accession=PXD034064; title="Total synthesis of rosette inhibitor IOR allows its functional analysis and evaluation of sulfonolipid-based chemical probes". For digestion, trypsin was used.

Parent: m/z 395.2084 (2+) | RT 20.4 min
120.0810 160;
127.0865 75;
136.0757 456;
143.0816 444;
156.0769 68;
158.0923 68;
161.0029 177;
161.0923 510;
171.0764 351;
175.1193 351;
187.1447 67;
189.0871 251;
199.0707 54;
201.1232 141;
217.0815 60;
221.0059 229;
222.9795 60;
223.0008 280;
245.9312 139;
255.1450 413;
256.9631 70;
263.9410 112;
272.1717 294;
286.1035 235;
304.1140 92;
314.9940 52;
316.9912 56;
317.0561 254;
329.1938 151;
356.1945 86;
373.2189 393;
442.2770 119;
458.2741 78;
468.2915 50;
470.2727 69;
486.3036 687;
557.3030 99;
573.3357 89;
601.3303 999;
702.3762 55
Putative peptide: STDITPR
P(correct): 0.99
Monoisotopic mass: 788.4028 Da | Mass error: -0.7 ppm | Intensity explained: 59% | Bonds covered: 6 of 6 | From protein: Dynein heavy chain, cytoplasmic (PTSG_05192, F2UAS2) | Position in protein: 3090-3096 | Neutral mass: 788.402 Da | Residues the ladder does not order: none
Explained peaks: {"y_1-NH3": 158.0923, "a_2": 161.0923, "b_2-H2O": 171.0764, "y_1": 175.1193, "b_2": 189.0871, "internal-TD-H2O": 199.0707, "internal-TD": 217.0815, "y_2-NH3": 255.1450, "y_2": 272.1717, "b_3-H2O": 286.1035, "b_3": 304.1140, "y_3-NH3": 356.1945, "y_3": 373.2189, "y_4-H2O": 468.2915, "y_4": 486.3036, "y_5": 601.3303, "y_6": 702.3762}